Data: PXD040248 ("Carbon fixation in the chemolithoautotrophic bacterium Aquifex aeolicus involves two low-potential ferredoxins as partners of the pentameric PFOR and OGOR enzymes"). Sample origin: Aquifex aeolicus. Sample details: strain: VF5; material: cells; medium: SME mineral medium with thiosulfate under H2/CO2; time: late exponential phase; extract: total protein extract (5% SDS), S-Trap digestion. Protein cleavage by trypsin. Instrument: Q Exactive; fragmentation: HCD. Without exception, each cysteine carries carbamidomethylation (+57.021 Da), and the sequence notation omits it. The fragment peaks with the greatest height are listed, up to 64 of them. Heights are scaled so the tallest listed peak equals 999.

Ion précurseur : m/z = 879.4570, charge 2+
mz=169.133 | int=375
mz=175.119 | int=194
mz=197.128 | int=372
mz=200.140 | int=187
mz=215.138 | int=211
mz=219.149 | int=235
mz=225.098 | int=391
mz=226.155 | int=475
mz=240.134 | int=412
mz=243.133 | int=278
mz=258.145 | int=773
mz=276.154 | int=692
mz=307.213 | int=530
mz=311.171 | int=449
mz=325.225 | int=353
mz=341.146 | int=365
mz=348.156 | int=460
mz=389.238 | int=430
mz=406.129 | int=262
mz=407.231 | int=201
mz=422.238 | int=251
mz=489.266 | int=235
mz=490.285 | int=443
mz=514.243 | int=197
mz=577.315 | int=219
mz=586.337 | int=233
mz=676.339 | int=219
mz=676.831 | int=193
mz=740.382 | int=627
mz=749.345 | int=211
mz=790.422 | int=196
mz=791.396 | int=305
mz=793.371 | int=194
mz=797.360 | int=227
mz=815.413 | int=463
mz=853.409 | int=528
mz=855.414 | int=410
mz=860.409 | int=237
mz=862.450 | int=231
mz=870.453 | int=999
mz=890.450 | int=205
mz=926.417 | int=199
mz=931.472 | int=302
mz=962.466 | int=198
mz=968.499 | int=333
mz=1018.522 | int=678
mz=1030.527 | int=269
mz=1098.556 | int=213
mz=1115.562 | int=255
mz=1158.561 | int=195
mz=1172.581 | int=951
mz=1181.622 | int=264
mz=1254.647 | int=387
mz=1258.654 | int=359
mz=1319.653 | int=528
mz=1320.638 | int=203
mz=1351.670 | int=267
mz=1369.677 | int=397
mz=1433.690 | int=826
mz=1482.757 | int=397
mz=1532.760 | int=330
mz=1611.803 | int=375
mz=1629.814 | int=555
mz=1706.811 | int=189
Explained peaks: 276.15 y2, 389.24 y3, 490.29 y4, 577.32 y5, 740.38 y6, 855.41 y7, 968.50 y8, 1115.56 y9, 1172.58 y10, 1319.65 y11, 1433.69 y12, 1532.76 y13, 1629.81 y14, 815.41 y14(2+), 226.16 b2, 325.23 b3, 586.34 b5, 790.42 b7, 1018.52 b9, 1369.68 b12, 1482.76 b13, 1611.80 b14, 258.15 y2-H2O, 307.21 b3-H2O, 422.24 b4-NH3, 1351.67 b12-H2O, 676.34 b12-H2O(2+), 676.83 b12-NH3(2+), 870.45 prec-H2O(2+), 169.13 internal PV-CO, 197.13 internal PV, 215.14 internal TL, 243.13 internal LE, 311.17 internal PVN
Top hit: KPVNFGFLDYSTLEK (very high, 99%)
Mods: none; Formula: C83H124N18O24; Intensity explained: 65%; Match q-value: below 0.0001; Protein match: Gluconokinase (aq_288, O66641); Protein positions: 35-49; Measured neutral mass: 1756.899 Da; Order taken from the database: none